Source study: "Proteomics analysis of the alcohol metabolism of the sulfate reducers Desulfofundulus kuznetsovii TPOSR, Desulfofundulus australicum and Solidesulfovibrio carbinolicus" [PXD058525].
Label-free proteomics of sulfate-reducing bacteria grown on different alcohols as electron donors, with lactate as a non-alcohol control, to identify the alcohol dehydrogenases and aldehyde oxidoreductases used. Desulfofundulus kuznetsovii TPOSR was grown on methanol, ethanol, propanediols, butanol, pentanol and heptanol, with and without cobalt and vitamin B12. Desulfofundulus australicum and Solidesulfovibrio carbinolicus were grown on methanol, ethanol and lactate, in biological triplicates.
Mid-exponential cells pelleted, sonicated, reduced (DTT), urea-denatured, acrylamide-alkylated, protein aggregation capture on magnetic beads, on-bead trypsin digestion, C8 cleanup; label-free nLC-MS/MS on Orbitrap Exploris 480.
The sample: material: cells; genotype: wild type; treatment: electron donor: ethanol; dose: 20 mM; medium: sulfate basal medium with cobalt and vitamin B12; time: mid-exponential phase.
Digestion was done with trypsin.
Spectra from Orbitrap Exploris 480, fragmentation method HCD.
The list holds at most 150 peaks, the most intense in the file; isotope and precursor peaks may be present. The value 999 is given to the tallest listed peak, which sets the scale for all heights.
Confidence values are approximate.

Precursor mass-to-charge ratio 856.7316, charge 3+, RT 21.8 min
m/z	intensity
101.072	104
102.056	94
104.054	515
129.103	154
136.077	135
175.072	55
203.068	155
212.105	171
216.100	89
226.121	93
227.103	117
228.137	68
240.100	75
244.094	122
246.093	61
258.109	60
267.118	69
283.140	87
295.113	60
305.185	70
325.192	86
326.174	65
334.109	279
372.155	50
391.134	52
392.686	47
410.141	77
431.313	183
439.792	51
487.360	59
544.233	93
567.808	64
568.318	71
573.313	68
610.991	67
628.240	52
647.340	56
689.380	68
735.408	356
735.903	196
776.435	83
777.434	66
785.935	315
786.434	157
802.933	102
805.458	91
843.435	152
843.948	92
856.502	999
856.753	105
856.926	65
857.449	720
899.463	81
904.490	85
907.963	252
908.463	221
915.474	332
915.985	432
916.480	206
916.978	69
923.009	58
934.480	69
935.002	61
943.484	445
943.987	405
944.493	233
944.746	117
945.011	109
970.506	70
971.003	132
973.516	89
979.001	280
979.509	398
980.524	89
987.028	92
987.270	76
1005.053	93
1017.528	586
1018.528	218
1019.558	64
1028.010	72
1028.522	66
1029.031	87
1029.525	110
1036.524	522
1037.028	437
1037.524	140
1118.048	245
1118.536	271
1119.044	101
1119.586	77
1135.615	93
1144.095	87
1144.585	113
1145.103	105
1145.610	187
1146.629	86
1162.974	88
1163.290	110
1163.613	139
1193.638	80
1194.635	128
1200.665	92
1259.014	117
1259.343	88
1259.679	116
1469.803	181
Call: SDMYDAAEDTPQVKPDGTLTQSAK (prob. 99%)
Mods: none
Calculated monoisotopic mass: 2567.1697 Da
Error: +1.3 ppm
Source protein: Uncharacterized protein (C3Y92_04575, A0A4P6HIC2)
Order not fixed by the main ion series: S1-D2, P11-V13, P15-D16, G17-Q21, S22-K24
Interpreted peaks: y3 (305.185); y8 (805.458); y10 (1017.528); y11 (1145.610); y11++ (573.313); y14 (1469.803); y14++ (735.408); y15++ (785.935); y16++ (843.435); y17++ (907.963); y18++ (943.484); y19++ (979.001); y20++ (1036.524); y21++ (1118.048); b2 (203.068); b3 (334.109); y1-H2O (129.103); y17-NH3++ (899.463); y18-H2O++ (934.480); y19-NH3++ (970.506); y20-NH3++ (1028.010); a2 (175.072); int(QS) (216.100); int(PQ) (226.121); int(QV) (228.137); int(DAA) (258.109); int(MY-CO) (267.118); int(MY) (295.113); int(PQV) (325.192); int(DMY) (410.141); Q immonium (101.072); E immonium (102.056); M immonium (104.054); Y immonium (136.077); y14++ 13C (735.903); y15++ 13C (786.434); y17++ 13C (908.463); y18++ 13C (943.987); y18++ 13C2 (944.493); y19-NH3++ 13C (971.003); y19++ 13C (979.509); y10 13C (1018.528); y20++ 13C (1037.028); y20++ 13C2 (1037.524)